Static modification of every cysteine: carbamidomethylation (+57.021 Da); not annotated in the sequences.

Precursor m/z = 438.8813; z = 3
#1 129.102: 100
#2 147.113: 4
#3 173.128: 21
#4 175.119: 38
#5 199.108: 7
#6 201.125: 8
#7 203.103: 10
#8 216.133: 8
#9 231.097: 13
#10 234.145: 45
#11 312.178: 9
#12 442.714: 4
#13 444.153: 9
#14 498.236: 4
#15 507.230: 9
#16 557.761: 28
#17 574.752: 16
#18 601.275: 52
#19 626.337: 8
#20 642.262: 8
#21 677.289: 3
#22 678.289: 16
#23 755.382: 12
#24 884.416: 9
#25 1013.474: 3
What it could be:
- LSTEEEADKHR 0.99
PTMs: none; Elemental formula: C53H87N17O22; Theoretical neutral mass: 1313.6212 Da; Cleavages seen: 8 of 10; Organism: Pseudomonas putida; Measured neutral mass: 1313.622 Da; Order not fixed by the main ion series: A7-K9
Fragment matches: a_2 (173.13) | y_1 (175.12) | b_2 (201.13) | int TE-CO (203.10) | int TE (231.10) | y_2 (312.18) | y_7++ (442.71) | y_8-H2O++ (498.24) | y_8++ (507.23) | y_9++ (557.76) | y_10++ (601.28) | y_5 (626.34) | y_6 (755.38) | y_7 (884.42) | y_8 (1013.47)

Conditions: Sample species: Pseudomonas putida KT2440. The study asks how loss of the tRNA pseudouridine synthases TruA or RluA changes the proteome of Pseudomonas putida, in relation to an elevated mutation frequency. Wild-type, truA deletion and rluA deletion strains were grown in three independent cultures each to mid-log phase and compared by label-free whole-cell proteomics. Experimental condition: strain: PaW85 (KT2440 isogenic); material: whole cells; genotype: truA deletion; medium: M9 glucose + casamino acids; time: mid-log phase. The digesting enzyme was trypsin. The data come from LTQ Orbitrap XL.